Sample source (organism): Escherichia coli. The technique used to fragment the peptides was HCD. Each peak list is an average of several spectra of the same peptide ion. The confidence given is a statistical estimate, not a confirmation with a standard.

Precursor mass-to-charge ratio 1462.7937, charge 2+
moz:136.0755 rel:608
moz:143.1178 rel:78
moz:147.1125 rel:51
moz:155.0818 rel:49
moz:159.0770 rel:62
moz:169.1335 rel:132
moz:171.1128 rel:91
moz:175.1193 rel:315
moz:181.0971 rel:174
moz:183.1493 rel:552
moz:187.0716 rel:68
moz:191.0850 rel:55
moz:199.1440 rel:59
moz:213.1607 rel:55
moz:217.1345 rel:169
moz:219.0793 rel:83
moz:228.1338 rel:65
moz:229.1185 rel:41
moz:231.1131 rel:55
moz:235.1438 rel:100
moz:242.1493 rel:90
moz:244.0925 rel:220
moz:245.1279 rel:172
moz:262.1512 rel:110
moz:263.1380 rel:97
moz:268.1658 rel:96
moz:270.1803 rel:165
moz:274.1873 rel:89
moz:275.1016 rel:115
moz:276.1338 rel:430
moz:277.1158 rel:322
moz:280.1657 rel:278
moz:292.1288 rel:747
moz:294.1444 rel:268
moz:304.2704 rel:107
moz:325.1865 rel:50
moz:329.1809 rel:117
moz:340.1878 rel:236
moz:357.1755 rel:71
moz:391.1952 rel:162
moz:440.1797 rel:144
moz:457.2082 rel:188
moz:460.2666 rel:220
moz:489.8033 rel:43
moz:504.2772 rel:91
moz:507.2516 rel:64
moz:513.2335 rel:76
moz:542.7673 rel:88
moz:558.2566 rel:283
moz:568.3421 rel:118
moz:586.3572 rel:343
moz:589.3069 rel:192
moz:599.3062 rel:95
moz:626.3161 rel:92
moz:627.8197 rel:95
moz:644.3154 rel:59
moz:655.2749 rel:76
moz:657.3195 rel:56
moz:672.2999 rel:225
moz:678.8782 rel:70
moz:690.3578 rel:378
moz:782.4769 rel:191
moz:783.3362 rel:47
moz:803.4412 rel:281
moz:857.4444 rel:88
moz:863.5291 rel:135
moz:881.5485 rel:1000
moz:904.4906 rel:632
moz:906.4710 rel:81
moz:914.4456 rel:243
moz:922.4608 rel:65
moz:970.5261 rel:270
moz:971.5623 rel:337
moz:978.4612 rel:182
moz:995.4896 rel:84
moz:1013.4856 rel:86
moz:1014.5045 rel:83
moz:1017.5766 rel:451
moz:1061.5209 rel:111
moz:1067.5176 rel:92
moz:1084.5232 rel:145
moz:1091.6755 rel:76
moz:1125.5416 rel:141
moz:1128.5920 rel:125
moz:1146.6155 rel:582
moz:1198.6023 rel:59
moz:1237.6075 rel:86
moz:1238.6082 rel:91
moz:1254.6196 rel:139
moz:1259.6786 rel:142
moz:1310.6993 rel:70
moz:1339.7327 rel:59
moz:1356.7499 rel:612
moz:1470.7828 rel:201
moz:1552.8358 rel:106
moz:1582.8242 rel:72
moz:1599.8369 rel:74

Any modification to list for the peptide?
Yes. Reportable: oxidation on M13.

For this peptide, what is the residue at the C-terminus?
Arginine, R.

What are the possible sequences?
KSLGSLPVVPLSM(ox)ENPIELTLTEWVR, 99%

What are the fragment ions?
175.1193 → y_1
274.1873 → y_2
325.1865 → internal-NPI
340.1878 → internal-PIE
460.2666 → y_3
568.3421 → b_6-H2O
586.3572 → b_6
589.3069 → y_4
690.3578 → y_5
782.4769 → b_8
803.4412 → y_6
863.5291 → b_9-H2O
881.5485 → b_9
904.4906 → y_7
1017.5766 → y_8
1091.6755 → b_11
1128.5920 → y_9-H2O
1146.6155 → y_9
1339.7327 → y_11-NH3
1356.7499 → y_11
1470.7828 → y_12
1582.8242 → y_13-NH3
1599.8369 → y_13

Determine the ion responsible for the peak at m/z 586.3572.
m/z 586.3572, ion b_6, the first 6 residues (KSLGSL), charge 1+.

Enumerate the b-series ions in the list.
b6, b8, b9 and b11.

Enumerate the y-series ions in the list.
y1, y2, y3, y4, y5, y6, y7, y8, y9, y11, y12 and y13.

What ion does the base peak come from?
m/z 881.5485 is identified as b_9, representing the first 9 residues (KSLGSLPVV), charge 1+.